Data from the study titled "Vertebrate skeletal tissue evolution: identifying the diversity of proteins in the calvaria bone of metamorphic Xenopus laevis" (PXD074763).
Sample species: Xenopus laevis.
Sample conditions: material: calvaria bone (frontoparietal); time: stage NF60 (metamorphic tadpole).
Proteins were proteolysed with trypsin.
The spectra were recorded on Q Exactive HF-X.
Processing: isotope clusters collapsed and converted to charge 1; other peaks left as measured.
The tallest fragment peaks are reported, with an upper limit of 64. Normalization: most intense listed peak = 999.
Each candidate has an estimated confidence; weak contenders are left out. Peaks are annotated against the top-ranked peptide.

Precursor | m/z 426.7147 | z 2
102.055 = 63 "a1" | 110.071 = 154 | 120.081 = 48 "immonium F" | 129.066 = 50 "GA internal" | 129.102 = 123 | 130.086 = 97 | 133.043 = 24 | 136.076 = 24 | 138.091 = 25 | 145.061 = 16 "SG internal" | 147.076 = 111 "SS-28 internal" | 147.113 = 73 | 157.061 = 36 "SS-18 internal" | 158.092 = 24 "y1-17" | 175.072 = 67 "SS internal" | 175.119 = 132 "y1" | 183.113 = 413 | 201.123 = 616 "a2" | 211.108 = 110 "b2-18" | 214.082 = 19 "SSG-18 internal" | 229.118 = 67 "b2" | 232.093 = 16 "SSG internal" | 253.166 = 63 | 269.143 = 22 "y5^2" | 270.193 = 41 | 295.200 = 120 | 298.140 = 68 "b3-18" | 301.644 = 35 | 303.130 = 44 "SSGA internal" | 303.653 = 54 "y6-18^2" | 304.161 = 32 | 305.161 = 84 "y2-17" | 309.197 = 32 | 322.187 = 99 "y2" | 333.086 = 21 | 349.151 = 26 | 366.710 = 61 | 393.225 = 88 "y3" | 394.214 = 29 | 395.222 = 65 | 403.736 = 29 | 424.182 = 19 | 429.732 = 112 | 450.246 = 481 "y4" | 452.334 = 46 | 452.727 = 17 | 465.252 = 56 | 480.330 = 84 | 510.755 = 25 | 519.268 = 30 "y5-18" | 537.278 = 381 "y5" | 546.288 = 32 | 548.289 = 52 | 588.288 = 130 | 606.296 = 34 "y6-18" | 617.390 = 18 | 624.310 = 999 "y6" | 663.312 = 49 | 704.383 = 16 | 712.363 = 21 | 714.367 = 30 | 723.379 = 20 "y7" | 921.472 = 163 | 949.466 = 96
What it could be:
  EVSSGAFR, probability 99%
Calculated mass: 851.4137 Da
Error: +1.3 ppm
Intensity explained: 61%
Cleavages seen: 7 of 7